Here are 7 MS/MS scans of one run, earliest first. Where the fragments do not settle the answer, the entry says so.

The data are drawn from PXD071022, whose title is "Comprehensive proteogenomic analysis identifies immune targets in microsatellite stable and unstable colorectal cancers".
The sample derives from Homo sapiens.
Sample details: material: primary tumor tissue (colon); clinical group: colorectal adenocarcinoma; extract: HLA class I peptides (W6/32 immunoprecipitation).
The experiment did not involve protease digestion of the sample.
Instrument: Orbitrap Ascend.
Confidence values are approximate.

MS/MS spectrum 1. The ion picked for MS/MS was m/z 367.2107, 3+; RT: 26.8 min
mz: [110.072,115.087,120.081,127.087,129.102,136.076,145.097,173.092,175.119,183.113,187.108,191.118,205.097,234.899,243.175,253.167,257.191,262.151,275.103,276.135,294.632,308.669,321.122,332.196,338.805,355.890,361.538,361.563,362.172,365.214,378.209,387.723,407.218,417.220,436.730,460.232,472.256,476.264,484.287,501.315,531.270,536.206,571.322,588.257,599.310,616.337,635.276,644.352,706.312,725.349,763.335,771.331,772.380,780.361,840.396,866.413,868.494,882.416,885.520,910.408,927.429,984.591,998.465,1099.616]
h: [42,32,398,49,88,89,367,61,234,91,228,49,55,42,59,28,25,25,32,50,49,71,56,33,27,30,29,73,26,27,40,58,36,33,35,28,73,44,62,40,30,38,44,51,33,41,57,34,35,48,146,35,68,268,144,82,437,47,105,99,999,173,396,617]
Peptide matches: unidentified

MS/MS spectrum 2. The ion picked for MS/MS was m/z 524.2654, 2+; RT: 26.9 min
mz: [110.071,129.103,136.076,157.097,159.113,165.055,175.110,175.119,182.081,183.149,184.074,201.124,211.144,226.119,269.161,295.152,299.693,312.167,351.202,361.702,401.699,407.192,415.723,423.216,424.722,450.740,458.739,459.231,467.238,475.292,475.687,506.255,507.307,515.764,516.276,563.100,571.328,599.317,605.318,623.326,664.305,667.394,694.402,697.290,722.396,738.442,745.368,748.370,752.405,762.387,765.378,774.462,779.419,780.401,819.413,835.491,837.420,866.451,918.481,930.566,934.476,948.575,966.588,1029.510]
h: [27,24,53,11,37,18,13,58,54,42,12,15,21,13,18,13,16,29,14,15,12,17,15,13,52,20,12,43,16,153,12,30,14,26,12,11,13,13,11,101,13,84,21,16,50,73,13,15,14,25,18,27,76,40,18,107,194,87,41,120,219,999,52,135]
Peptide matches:
1) EVRTHVGSY: 0.95
Mods: none; Bonds covered: 6 of 8; Protein match: G-rich sequence factor 1 (GRSF1, Q12849)
Fragment ions:
mz,ion
182.081,y1
819.413,y7
918.481,y8
623.326,b5
312.167,b5²⁺
722.396,b6
361.702,b6²⁺
779.419,b7
866.451,b8
407.192,y4-H2O
401.699,y7-NH3²⁺
450.740,y8-H2O²⁺
605.318,b5-H2O
762.387,b7-NH3
424.722,b8-H2O²⁺
201.124,a2
694.402,a6
110.071,Imm-H
136.076,Imm-Y

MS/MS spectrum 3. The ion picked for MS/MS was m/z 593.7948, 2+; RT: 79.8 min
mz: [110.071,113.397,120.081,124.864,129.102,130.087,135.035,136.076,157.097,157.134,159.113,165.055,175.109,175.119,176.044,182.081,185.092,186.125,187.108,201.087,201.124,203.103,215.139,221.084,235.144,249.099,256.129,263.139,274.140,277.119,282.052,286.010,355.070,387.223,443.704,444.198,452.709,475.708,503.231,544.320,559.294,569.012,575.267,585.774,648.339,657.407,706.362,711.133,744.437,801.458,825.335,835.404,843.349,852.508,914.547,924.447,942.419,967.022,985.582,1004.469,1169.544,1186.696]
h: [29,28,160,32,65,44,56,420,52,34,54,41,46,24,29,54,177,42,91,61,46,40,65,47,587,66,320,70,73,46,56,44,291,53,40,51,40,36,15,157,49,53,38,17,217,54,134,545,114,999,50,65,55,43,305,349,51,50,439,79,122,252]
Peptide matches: unknown
Seems to contain ions of: TTALGSLANIAR/2 at m/z 594.34, with y1 175.119, b2 203.103, b3 274.140, b4 387.223, y5 544.320, y6 657.407, y7 744.437, y8 801.458, y9 914.547, y10 985.582

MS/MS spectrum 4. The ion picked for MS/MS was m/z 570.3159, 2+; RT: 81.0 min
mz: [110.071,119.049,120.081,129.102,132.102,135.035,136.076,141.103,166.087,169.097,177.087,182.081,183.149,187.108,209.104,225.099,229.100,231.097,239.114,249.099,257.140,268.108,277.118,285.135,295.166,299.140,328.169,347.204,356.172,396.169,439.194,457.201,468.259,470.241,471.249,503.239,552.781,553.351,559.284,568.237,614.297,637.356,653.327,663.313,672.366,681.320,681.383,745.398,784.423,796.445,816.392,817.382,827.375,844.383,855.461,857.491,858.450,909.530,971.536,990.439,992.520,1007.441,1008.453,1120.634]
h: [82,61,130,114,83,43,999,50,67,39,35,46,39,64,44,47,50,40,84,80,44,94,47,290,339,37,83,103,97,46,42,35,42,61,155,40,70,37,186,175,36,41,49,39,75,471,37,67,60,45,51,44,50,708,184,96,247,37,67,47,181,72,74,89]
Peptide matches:
1) APIWIPDTRA: 0.90
Mods: none; Bonds covered: 5 of 9; Protein match: FYVE, RhoGEF and PH domain-containing protein 6 (FGD6, Q6ZV73)
Fragment ions:
mz,ion
347.204,y3
559.284,y5
672.366,y6
858.450,y7
971.536,y8
169.097,b2
468.259,b4
328.169,y6-NH3²⁺
141.103,a2
Probable second peptide in the scan: THAEELYYL/2 at m/z 569.77, with y1 132.102, b2 239.114, y2 295.166, b4 439.194, b5 568.237, b6 681.320, b7 844.383, b8 1007.441

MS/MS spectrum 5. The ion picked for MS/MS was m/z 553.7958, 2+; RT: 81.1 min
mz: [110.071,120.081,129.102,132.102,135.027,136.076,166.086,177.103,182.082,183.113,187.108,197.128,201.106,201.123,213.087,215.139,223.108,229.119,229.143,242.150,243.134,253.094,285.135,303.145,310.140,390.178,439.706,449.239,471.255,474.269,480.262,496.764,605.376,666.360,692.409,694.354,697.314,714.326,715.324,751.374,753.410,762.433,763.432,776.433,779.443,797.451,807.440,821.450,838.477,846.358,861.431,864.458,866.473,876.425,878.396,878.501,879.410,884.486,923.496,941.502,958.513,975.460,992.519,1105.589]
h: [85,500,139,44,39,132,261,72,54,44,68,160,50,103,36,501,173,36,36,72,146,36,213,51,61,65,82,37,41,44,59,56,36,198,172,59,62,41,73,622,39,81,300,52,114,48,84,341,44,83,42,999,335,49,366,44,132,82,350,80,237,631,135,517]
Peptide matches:
1) EIIGRDLSGF: 0.95
Mods: none; Bonds covered: 6 of 9; Protein match: Nuclear factor of activated T-cells, cytoplasmic 4 (NFATC4, Q14934)
Fragment ions:
mz,ion
166.086,y1
223.108,y2
310.140,y3
694.354,y6
751.374,y7
864.458,y8
243.134,b2
797.451,b7
884.486,b8
941.502,b9
471.255,b9²⁺
666.360,b6-H2O
779.443,b7-H2O
866.473,b8-H2O
923.496,b9-H2O
215.139,a2
183.113,int LS-H2O
201.123,int LS
229.119,int DL
120.081,Imm-F

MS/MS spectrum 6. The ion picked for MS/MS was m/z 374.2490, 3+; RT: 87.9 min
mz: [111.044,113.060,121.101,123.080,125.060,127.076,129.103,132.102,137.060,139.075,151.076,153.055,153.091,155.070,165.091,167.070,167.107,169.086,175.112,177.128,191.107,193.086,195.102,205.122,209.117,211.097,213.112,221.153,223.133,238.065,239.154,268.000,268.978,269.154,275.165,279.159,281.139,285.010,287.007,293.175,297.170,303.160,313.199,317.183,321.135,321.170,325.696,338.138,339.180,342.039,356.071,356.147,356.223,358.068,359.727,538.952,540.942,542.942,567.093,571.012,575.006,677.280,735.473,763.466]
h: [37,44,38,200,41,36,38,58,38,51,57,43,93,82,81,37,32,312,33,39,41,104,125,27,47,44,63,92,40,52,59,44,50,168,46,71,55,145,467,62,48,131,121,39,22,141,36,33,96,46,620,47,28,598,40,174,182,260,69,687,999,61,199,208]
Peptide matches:
1) SRHRLLLLL: 0.80
2) other: 0.20
Fragment ions:
mz,ion
132.102,y1
269.154,b4²⁺
325.696,b5²⁺
763.466,b6
317.183,b5-NH3²⁺
735.473,a6

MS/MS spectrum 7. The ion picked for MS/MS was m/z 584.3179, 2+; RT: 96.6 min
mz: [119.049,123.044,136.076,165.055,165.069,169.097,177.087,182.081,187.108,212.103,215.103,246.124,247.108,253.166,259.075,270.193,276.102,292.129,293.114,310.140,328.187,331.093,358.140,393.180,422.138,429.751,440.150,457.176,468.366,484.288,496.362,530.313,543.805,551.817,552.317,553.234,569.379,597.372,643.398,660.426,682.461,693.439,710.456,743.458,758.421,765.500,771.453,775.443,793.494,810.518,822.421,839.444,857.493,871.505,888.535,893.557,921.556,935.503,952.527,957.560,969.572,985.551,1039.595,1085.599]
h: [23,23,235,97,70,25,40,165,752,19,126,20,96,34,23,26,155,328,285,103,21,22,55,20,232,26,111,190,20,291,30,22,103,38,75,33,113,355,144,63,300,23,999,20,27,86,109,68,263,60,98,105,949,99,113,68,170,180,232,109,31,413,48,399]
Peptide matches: none found
Seems to contain ions of: DVIRLIM(+15.99)QY/2 at m/z 583.82, with y1 182.081, b2 215.103, y2 310.140, b3 328.187, y3 457.176, b4 484.288, b5 597.372, b6 710.456, y6 839.444, b7 857.493, y7 952.527, b8 985.551